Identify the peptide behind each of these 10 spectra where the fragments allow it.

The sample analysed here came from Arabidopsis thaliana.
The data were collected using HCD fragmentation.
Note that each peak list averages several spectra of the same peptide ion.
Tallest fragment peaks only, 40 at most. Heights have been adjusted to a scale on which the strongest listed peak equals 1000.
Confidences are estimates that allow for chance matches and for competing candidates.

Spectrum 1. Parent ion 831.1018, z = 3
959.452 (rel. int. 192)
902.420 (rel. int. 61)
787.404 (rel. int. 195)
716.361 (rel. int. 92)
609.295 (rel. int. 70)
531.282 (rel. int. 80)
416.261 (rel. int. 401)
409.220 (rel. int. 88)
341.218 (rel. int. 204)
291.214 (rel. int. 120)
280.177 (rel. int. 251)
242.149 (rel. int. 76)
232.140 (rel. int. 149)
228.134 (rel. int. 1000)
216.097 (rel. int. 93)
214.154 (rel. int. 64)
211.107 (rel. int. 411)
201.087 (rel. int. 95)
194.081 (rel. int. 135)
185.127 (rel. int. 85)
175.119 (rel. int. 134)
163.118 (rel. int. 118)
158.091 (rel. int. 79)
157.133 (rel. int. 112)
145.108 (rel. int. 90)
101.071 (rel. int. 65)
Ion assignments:
175.119,y1 +R
232.140,y2 +G
416.261,y4 +AI
531.282,y5 +D
716.361,y7 +NA
787.404,y8 +A
959.452,y10 +GD
158.091,y1-NH3
242.149,internal ALG
101.071,immonium Q
145.108,cleaved tag
Top hit: [iTRAQ4plex]-VQLAETYLSQAALGDANADAIGR (confidence 0.90)
Modified residues: an iTRAQ 4-plex tag on the N-terminus | Explained intensity: 35% | Organism: Arabidopsis thaliana

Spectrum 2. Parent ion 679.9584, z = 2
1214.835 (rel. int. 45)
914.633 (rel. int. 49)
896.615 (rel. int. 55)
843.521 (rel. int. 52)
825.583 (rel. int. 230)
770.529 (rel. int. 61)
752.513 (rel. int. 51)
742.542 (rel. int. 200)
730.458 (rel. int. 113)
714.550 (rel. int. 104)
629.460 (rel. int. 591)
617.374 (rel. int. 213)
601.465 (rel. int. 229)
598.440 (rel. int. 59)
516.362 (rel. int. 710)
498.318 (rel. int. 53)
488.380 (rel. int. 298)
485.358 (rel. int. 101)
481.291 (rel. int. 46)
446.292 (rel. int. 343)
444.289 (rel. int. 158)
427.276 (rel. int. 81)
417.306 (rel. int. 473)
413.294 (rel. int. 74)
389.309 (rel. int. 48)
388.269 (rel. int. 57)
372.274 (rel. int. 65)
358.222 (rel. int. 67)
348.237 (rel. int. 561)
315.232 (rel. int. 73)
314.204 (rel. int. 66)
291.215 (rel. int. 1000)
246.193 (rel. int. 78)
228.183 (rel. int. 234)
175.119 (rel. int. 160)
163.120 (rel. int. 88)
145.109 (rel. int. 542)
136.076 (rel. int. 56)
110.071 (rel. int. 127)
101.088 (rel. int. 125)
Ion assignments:
291.215,y1 +K[iTRAQ4plex]
348.237,y2 +G
617.374,y5 +TAP
730.458,y6 +I
417.306,b1 +[iTRAQ4plex]-K[iTRAQ4plex]
629.460,b3 +VL
742.542,b4 +I
914.633,b6 +TA
427.276,y3-H2O
498.318,y4-H2O
825.583,b5-H2O
413.294,b5-H2O 2+
896.615,b6-H2O
389.309,a1
488.380,a2
601.465,a3
714.550,a4
145.109,cleaved tag
Top hit: [iTRAQ4plex]-K[iTRAQ4plex]VLITAPGK[iTRAQ4plex] (confidence 0.50); [iTRAQ4plex]-K[iTRAQ4plex]VIITAPGK[iTRAQ4plex] (confidence 0.50)
Leucine and isoleucine cannot be told apart here.

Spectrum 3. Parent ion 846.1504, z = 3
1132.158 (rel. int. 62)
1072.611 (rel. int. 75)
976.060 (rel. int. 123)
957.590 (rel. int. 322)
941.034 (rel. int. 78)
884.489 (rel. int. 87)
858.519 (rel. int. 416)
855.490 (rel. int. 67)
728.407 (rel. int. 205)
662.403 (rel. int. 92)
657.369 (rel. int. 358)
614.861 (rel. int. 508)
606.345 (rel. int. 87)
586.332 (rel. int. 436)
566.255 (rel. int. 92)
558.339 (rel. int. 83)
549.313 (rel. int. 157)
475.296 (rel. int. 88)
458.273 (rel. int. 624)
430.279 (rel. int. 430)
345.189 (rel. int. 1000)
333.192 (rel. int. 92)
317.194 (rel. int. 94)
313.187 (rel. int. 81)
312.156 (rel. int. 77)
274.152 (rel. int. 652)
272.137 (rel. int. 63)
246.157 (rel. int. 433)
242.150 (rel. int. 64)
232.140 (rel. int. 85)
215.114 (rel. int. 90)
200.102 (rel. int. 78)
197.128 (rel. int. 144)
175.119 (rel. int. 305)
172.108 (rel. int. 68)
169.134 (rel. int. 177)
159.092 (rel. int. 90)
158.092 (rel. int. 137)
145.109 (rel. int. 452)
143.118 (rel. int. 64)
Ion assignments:
175.119,y1 +R
232.140,y2 +G
549.313,y5 +GFI
662.403,y6 +I
858.519,y8 +PV
957.590,y9 +V
1072.611,y10 +D
614.861,y11 2+ +R
855.490,y16 2+
976.060,y19 2+ +AAV
1132.158,y22 2+ +ALQ
274.152,b1 +[iTRAQ4plex]-E
345.189,b2 +A
458.273,b3 +L
586.332,b4 +Q
657.369,b5 +A
728.407,b6 +A
884.489,b8 +VG
158.092,y1-NH3
215.114,y2-NH3
606.345,y11-NH3 2+
246.157,a1
317.194,a2
430.279,a3
558.339,a4
169.134,internal PV-CO
172.108,internal QA-CO
197.128,internal PV
200.102,internal QA
242.150,internal LQ
272.137,internal DR
312.156,internal PVD
313.187,internal ALQ
145.109,cleaved tag
Top hit: [iTRAQ4plex]-EALQAAVGLPVDRDVPVIGFIGR (confidence 0.99)
Modified residues: an iTRAQ 4-plex tag on the N-terminus | Explained intensity: 94% | Organism: Arabidopsis thaliana

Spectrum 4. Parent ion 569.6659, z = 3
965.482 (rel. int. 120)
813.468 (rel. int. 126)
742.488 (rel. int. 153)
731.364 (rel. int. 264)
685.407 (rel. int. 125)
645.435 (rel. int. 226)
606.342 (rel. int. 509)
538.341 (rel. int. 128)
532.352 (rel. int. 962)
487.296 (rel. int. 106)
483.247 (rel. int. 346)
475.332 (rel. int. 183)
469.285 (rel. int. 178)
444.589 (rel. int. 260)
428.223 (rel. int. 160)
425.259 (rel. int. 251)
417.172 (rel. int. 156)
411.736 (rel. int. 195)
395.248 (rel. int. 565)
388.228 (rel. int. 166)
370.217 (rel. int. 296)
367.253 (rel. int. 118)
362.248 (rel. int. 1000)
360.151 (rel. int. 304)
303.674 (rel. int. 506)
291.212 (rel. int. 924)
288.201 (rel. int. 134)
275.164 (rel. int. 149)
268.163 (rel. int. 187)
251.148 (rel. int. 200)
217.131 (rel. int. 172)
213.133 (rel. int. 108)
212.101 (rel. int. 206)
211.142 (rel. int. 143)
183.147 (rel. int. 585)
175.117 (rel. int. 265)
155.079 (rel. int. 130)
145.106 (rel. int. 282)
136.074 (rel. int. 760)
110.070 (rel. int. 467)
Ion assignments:
291.212,y1 +K[iTRAQ4plex]
362.248,y2 +A
475.332,y3 +L
532.352,y4 +G
645.435,y5 +L
742.488,y6 +P
395.248,b2 +[iTRAQ4plex]-LH
275.164,b4 2+ +PG
606.342,b5 +G
303.674,b5 2+
965.482,b8 +PFD
483.247,b8 2+
367.253,a2
155.079,internal PG
183.147,internal PL-CO
211.142,internal PL
212.101,internal PGG
268.163,internal PLG
360.151,internal PFD
417.172,internal GPFD
110.070,immonium H
145.106,cleaved tag
Top hit: [iTRAQ4plex]-LHPGGPFDPLGLAK[iTRAQ4plex] (confidence 0.99)
Modified residues: an iTRAQ 4-plex tag on the N-terminus and an iTRAQ 4-plex tag on K14 | Explained intensity: 68% | Organism: Arabidopsis thaliana

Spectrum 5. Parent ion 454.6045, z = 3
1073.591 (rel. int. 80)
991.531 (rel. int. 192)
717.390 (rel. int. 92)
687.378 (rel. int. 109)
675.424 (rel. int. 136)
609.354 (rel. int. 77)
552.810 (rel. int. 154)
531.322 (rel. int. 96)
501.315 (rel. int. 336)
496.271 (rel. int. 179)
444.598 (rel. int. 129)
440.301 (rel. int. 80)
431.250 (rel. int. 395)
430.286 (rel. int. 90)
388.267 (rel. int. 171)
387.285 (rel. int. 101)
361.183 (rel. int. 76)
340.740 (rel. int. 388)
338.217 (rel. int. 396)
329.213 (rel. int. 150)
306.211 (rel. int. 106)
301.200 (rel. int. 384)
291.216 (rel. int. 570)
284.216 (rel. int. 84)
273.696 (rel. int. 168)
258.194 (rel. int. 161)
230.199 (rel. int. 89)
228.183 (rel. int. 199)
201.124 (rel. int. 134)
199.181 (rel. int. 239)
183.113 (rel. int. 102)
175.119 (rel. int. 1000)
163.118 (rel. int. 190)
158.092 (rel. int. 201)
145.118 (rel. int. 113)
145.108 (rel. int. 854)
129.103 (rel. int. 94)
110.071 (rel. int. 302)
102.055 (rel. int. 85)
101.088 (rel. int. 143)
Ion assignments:
175.119,y1 +R
273.696,y3 2+ +VK[iTRAQ4plex]
675.424,y4 +E
338.217,y4 2+
991.531,y7 +SND
496.271,y7 2+
552.810,y8 2+ +L
258.194,b1 +[iTRAQ4plex]-I
687.378,b5
158.092,y1-NH3
430.286,y2-NH3
329.213,y4-H2O 2+
440.301,b3-H2O
230.199,a1
501.315,internal EVK[iTRAQ4plex]
102.055,immonium E
145.108,cleaved tag
Top hit: [iTRAQ4plex]-ILSNDEVK[iTRAQ4plex]R (confidence 0.99)
Modified residues: an iTRAQ 4-plex tag on the N-terminus and an iTRAQ 4-plex tag on K8 | Explained intensity: 51% | Organism: Arabidopsis thaliana

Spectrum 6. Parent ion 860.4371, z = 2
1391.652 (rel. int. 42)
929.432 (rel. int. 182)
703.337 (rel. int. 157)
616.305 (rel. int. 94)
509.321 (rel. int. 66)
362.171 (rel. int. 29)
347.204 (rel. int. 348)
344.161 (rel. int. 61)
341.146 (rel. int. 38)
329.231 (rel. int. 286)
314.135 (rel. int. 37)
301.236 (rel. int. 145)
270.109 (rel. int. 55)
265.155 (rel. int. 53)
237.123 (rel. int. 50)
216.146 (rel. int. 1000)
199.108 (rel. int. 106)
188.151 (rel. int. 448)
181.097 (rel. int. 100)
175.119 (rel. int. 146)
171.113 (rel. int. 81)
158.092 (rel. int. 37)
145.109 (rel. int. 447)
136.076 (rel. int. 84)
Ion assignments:
175.119,y1 +R
347.204,y3 +AT
616.305,y6 +PGD
703.337,y7 +S
929.432,y9 +PE
1391.652,y13
216.146,b1 +[iTRAQ4plex]-A
329.231,b2 +L
158.092,y1-NH3
509.321,b4-H2O
188.151,a1
301.236,a2
171.113,internal PT-CO
181.097,internal PT-H2O
199.108,internal PT
270.109,internal PGD
314.135,internal PES
341.146,internal PGDA
344.161,internal PTY-H2O
362.171,internal PTY
136.076,immonium Y
145.109,cleaved tag
Top hit: [iTRAQ4plex]-ALPTYTPESPGDATR (confidence 0.99)
Modified residues: an iTRAQ 4-plex tag on the N-terminus | Explained intensity: 97% | Organism: Arabidopsis thaliana

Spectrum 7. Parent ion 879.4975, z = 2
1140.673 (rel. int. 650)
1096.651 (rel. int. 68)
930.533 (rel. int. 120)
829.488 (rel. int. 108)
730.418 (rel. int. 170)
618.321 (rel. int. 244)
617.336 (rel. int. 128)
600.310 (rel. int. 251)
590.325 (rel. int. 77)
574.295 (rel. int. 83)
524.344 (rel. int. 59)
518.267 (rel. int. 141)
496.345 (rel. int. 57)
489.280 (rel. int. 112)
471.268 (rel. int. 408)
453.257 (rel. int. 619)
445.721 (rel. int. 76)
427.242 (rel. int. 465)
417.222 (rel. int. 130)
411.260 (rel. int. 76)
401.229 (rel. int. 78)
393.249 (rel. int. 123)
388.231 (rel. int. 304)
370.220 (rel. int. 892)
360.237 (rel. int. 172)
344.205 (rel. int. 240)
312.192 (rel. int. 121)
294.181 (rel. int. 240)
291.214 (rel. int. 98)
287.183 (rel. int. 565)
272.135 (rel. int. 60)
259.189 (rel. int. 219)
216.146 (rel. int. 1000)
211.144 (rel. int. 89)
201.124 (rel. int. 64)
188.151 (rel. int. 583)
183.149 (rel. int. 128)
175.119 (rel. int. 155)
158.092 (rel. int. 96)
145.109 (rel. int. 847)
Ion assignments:
175.119,y1 +R
417.222,y5
518.267,y6 +T
617.336,y7 +V
730.418,y8 +L
829.488,y9 +V
930.533,y10 +T
1140.673,y12 +PL
216.146,b1 +[iTRAQ4plex]-A
287.183,b2 +A
388.231,b3 +T
489.280,b4 +T
618.321,b5 +E
158.092,y1-NH3
272.135,y3-NH3
370.220,b3-H2O
471.268,b4-H2O
600.310,b5-H2O
188.151,a1
259.189,a2
360.237,a3
590.325,a5
183.149,internal PL-CO
201.124,internal TV
211.144,internal PL
294.181,internal PLT-H2O
312.192,internal PLT
411.260,internal PLTV
524.344,internal PLTVL
145.109,cleaved tag
Top hit: [iTRAQ4plex]-AATTEPLTVLVTGAGGR (confidence 0.99)
Modified residues: an iTRAQ 4-plex tag on the N-terminus | Explained intensity: 81% | Organism: Arabidopsis thaliana

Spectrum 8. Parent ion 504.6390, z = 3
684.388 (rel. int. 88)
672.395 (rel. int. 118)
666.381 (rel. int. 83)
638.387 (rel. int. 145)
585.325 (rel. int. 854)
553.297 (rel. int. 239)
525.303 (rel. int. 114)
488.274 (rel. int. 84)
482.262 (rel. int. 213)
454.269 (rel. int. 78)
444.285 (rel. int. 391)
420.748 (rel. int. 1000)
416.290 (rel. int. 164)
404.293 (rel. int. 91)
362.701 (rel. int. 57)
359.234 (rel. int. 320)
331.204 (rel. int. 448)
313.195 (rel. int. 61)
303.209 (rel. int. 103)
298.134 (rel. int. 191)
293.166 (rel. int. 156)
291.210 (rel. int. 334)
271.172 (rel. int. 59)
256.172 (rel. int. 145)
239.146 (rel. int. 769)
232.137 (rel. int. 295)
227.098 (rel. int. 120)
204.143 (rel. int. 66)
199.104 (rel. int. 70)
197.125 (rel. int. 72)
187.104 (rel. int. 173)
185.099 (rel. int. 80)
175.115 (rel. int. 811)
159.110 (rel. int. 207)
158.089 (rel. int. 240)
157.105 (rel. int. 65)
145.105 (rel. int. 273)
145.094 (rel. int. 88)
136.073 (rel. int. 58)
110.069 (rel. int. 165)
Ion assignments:
175.115,y1 +R
359.234,y3 +AL
488.274,y4 +E
585.325,y5 +P
293.166,y5 2+
420.748,y7 2+ +VR
232.137,b1 +[iTRAQ4plex]-S
331.204,b2 +V
444.285,b3 +L
672.395,b5 +ID
157.105,y1-H2O
158.089,y1-NH3
271.172,y2-NH3
362.701,y6-NH3 2+
313.195,b2-H2O
204.143,a1
303.209,a2
416.290,a3
199.104,internal PE-CO
227.098,internal PE
256.172,internal VR
298.134,internal PEA
482.262,internal VRPE
145.105,cleaved tag
Top hit: [iTRAQ4plex]-SVLIDVRPEALR (confidence 0.99)
Modified residues: an iTRAQ 4-plex tag on the N-terminus | Explained intensity: 69%

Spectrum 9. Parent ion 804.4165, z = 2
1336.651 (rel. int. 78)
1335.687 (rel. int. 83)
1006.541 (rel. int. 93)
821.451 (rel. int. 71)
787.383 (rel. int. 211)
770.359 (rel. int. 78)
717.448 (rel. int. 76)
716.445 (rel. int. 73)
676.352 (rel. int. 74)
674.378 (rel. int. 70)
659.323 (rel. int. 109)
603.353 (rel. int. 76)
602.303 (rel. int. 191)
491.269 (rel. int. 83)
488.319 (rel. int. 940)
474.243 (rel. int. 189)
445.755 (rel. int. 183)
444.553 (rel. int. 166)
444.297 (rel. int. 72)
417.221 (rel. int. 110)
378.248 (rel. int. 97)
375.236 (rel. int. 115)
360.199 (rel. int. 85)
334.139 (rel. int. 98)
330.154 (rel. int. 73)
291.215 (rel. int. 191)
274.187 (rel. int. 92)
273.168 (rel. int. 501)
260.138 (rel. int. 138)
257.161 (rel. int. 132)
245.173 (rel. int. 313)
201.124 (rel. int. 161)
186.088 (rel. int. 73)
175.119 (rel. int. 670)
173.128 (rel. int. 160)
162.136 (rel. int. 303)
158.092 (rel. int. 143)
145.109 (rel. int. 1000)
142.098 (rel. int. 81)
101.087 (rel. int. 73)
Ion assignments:
175.119,y1 +R
274.187,y2 +V
375.236,y3 +T
488.319,y4 +I
603.353,y5 +D
674.378,y6 +A
821.451,y7 +F
1006.541,y9 +GQ
273.168,b1 +[iTRAQ4plex]-Q
360.199,b2 +S
417.221,b3 +G
474.243,b4 +G
602.303,b5 +Q
659.323,b6 +G
787.383,b7 +Q
158.092,y1-NH3
257.161,y2-NH3
770.359,b7-NH3
245.173,a1
173.128,internal TV-CO
186.088,internal GQ
201.124,internal TV
334.139,internal FAD
145.109,cleaved tag
Top hit: [iTRAQ4plex]-QSGGQGQFADITVR (confidence 0.99)
Modified residues: an iTRAQ 4-plex tag on the N-terminus | Explained intensity: 75% | Organism: Arabidopsis thaliana

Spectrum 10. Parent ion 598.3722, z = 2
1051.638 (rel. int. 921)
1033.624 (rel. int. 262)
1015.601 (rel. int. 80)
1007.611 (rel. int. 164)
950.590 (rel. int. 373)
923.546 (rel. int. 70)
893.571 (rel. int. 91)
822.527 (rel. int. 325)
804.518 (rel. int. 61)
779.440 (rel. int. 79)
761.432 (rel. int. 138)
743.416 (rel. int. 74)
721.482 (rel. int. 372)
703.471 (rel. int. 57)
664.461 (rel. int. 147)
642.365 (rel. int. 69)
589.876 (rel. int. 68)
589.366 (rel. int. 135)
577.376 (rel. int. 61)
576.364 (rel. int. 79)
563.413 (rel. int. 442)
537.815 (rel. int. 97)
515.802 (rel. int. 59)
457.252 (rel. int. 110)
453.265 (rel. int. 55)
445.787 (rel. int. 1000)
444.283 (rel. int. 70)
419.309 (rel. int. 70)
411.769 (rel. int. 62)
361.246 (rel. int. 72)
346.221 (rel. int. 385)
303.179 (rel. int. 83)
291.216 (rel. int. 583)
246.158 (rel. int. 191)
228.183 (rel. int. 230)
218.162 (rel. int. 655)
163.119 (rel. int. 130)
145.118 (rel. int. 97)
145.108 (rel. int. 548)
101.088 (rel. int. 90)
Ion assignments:
291.216,y1 +K[iTRAQ4plex]
563.413,y2 +K[iTRAQ4plex]
664.461,y3 +T
721.482,y4 +G
361.246,y4 2+
822.527,y5 +T
411.769,y5 2+
893.571,y6 +A
950.590,y7 +G
246.158,b1 +[iTRAQ4plex]-T
303.179,b2 +G
453.265,b7 2+
703.471,y4-H2O
804.518,y5-H2O
457.252,b4-H2O
218.162,a1
346.221,a3
589.366,precursor-H2O 2+
145.108,cleaved tag
589.876,precursor-H2O 2+ 13C
Top hit: [iTRAQ4plex]-TGATGTK[iTRAQ4plex]K[iTRAQ4plex] (confidence 0.99)
Modified residues: an iTRAQ 4-plex tag on the N-terminus, an iTRAQ 4-plex tag on K7 and an iTRAQ 4-plex tag on K8 | Explained intensity: 56% | Organism: Arabidopsis thaliana